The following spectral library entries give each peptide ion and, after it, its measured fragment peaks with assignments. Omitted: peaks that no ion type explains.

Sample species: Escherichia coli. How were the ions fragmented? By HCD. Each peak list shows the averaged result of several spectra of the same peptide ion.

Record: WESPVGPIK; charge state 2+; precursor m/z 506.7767
72.081 169 Imm-V
84.045 43 Imm-E-H2O
84.081 128 Imm-K-NH3
86.097 999 Imm-L/I
127.087 52 internal GP-CO
129.102 131 y1-H2O
130.086 86 y1-NH3
147.113 161 y1
155.081 61 internal GP
159.092 339 Imm-W
288.134 68 a2
316.129 78 b2
357.249 67 y3
414.271 160 y4
610.392 140 y6
697.424 219 y7
808.452 49 y8-H2O
826.464 84 y8
Match confidence: secure, 99%

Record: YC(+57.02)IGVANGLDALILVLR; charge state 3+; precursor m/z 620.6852
136.076 424 Imm-Y
157.134 228 internal AL-CO
175.120 418 y1
185.129 232 internal AL
186.088 102 internal AN
229.119 86 internal LD
271.177 124 y2-NH3
286.140 78 internal GLD
288.203 175 y2
298.214 114 internal ALI
324.102 288 b2
331.144 77 internal C(+57.02)IG
387.273 393 y3
494.208 105 b4
500.357 850 y4
565.281 84 a5
593.277 232 b5
613.441 999 y5
664.314 97 b6
726.525 397 y6
797.561 340 y7
835.378 155 b8
912.590 765 y8
Match confidence: secure, 99%

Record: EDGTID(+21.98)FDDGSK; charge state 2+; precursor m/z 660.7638
102.055 440 a1
120.081 223 Imm-F
129.102 886 y1-H2O
130.087 789 y1-NH3
147.113 999 y1
216.135 170 y2-H2O
217.082 269 a2
227.067 517 b2-H2O
234.145 398 y2
245.077 212 b2
291.167 644 y3
385.135 229 b4-H2O
406.193 332 y4
635.230 136 b6-H2O
653.239 210 b6
787.287 242 y7-H2O
805.296 572 y7
915.335 216 b8
918.381 367 y8
1012.351 170 b9-H2O
1030.361 268 b9
1076.449 347 y10
1191.473 176 y11
Match confidence: secure, 99%

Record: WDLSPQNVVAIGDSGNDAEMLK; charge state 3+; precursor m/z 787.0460
226.119 185 internal PQ
260.197 132 y2
302.113 286 b2
340.161 285 internal PQN
391.237 185 y3
439.230 264 internal PQNV
502.230 148 b4
520.280 134 y4
591.317 219 y5
841.385 315 b7
877.408 287 y8
923.428 146 b8-NH3
940.453 336 b8
964.440 332 y9
1079.466 283 y10
1110.557 188 b10
1136.489 999 y11
1249.572 220 y12
1320.611 265 y13
Match confidence: secure, 99%